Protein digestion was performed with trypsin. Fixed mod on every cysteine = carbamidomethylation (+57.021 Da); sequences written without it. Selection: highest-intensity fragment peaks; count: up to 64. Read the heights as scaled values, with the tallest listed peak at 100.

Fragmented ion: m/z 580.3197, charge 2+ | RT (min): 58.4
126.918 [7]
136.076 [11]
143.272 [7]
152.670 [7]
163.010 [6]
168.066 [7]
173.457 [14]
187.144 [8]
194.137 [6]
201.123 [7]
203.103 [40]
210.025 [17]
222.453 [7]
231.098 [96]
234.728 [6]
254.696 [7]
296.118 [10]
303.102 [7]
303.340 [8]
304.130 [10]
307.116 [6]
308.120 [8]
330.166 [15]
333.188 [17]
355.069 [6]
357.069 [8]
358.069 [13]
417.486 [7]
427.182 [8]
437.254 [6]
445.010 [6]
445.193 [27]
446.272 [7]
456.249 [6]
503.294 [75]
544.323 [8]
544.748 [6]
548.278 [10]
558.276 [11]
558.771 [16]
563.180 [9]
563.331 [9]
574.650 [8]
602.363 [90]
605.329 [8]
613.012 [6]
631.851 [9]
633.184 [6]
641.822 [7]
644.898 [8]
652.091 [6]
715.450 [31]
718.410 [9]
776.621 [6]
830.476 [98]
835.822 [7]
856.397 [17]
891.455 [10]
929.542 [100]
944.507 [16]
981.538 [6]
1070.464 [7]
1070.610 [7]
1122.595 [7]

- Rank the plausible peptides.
  TEVDIVGIASR
Confidence: high, 99%

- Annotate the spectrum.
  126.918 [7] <?>
136.076 [11] <?>
143.272 [7] <?>
152.670 [7] <?>
163.010 [6] <?>
168.066 [7] <?>
173.457 [14] <?>
187.144 [8] <?>
194.137 [6] <?>
201.123 [7] <?>
203.103 [40] <a2>
210.025 [17] <?>
222.453 [7] <?>
231.098 [96] <b2>
234.728 [6] <?>
254.696 [7] <?>
296.118 [10] <?>
303.102 [7] <?>
303.340 [8] <?>
304.130 [10] <?>
307.116 [6] <?>
308.120 [8] <?>
330.166 [15] <b3>
333.188 [17] <y3>
355.069 [6] <?>
357.069 [8] <?>
358.069 [13] <?>
417.486 [7] <?>
427.182 [8] <b4-H2O>
437.254 [6] <?>
445.010 [6] <?>
445.193 [27] <b4>
446.272 [7] <y4>
456.249 [6] <?>
503.294 [75] <y5>
544.323 [8] <?>
544.748 [6] <?>
548.278 [10] <?>
558.276 [11] <b5>
558.771 [16] <?>
563.180 [9] <?>
563.331 [9] <?>
574.650 [8] <?>
602.363 [90] <y6>
605.329 [8] <?>
613.012 [6] <?>
631.851 [9] <?>
633.184 [6] <?>
641.822 [7] <?>
644.898 [8] <?>
652.091 [6] <?>
715.450 [31] <y7>
718.410 [9] <?>
776.621 [6] <?>
830.476 [98] <y8>
835.822 [7] <?>
856.397 [17] <?>
891.455 [10] <?>
929.542 [100] <y9>
944.507 [16] <?>
981.538 [6] <?>
1070.464 [7] <?>
1070.610 [7] <?>
1122.595 [7] <?>

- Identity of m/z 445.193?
  m/z 445.193 corresponds to b4, i.e. the first 4 residues (TEVD), charge 1+.

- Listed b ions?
  b2, b3, b4 and b5.

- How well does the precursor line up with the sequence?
  Computed m/z 580.3195, giving +0.3 ppm error.

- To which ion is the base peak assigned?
  The signal at m/z 929.542 is annotated y9: the last 9 residues (VDIVGIASR), charge 1+.